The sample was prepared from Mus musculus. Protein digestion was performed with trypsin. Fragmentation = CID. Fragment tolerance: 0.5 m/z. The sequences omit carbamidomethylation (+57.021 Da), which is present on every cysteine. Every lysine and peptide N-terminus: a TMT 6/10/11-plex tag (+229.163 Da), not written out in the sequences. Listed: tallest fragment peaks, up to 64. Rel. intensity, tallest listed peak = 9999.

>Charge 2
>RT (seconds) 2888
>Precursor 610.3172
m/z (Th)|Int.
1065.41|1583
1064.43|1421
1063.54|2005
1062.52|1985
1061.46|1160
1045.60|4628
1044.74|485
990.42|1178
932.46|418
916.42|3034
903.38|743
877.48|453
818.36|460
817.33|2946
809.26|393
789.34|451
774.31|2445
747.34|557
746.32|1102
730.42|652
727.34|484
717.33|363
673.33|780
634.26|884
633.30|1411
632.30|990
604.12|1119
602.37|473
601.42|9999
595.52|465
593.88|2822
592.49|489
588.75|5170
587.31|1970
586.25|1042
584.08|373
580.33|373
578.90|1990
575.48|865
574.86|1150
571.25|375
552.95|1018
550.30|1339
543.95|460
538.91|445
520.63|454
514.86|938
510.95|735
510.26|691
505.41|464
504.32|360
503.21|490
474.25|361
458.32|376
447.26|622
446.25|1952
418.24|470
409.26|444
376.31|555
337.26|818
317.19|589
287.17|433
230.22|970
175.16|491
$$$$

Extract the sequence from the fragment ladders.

With m/z 610.3172 and charge 2+, the precursor has a neutral mass of 1218.620 Da.

y series, read from the C-terminus, starting from water plus a proton (19.018):
y1 175.16: +156.14 = R
y ion 474.25: +299.09 = a gap, perhaps L/I + W
y ion 774.31: +300.06 = a gap, perhaps H + Y, or N + W
y ion 903.38: +129.07 = E
End of the y ladder to MH+: 316.25 = S with the terminal +229.16

b fragments, read from the N-terminus, starting with one proton (1.007):
b1 317.19: +316.18 = S with the terminal +229.16
b2 446.25: +129.06 = E
b3 632.30: +186.05 = W
b4 746.32: +114.02 = N
b5 817.33: +71.01 = A
b6 916.42: +99.09 = V
b7 1045.60: +129.18 = E
Going from the last b ion to the whole peptide (MH+ minus water): 156.02 = R

With a calculated mass of 1218.620 Da, SEWNAVER is the matched peptide.

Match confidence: 0.99
Fragment assignments: 175.16: y1, 474.25: y4, 774.31: y6, 903.38: y7, 317.19: b1, 446.25: b2, 632.30: b3, 746.32: b4, 817.33: b5, 916.42: b6, 1045.60: b7, 287.17: y2-NH3, 571.25: y5-NH3, 418.24: a2, 789.34: a5, 601.42: precursor-H2O^2+, 447.26: b2 isotope, 747.34: b4 isotope, 818.36: b5 isotope